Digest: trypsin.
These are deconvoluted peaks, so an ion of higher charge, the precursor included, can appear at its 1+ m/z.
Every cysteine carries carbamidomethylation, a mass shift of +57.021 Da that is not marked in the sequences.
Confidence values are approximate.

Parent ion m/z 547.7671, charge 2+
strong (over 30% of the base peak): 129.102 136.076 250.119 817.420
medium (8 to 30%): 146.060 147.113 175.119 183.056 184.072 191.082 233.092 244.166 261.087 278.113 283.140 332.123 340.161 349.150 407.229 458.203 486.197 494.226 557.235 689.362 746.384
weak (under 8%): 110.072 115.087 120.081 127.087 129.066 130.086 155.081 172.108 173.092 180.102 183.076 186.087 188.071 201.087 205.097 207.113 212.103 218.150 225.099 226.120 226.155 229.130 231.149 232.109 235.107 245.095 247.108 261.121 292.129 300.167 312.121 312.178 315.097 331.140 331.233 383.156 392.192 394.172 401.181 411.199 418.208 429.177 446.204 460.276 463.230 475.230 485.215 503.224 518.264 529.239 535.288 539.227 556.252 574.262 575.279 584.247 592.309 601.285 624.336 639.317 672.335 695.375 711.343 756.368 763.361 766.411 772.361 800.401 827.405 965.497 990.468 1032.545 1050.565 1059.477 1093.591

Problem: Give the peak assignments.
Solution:
- y(1), 147.113
- y(2), 244.166
- y(3), 407.229
- y(4), 535.288
- y(5), 592.309
- y(6), 689.362
- y(7), 746.384
- y(8), 817.420
- b(2), 278.113
- b(3), 349.150
- b(5), 503.224
- y(1)-H2O, 129.102
- y(1)-NH3, 130.086
- y(2)-H2O, 226.155
- y(4)-NH3, 518.264
- y(5)-NH3, 575.279
- y(6)-NH3, 672.335
- y(8)-NH3, 800.401
- b(2)-NH3, 261.087
- b(3)-H2O, 331.140
- b(3)-NH3, 332.123
- b(5)-H2O, 485.215
- b(5)-NH3, 486.197
- a(2), 250.119
- a(5), 475.230
- int(GP-CO), 127.087
- int(AG), 129.066
- int(GP), 155.081
- int(GQ), 186.087
- int(YA-CO), 207.113
- int(GPG), 212.103
- int(AGP), 226.120
- int(YA), 235.107
- int(YP), 261.121
- int(PGQ), 283.140
- int(QY), 292.129
- int(GPGQ), 340.161
- int(PGQY), 446.204
- imm Y, 136.076

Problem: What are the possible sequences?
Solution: NYAGPGQYPK 99%

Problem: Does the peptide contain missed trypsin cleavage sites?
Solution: The peptide contains none.

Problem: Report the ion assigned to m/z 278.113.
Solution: m/z 278.113 is labelled b(2), which refers to the first 2 residues (NY), charge 1+.

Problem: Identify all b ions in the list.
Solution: b2, b3 and b5.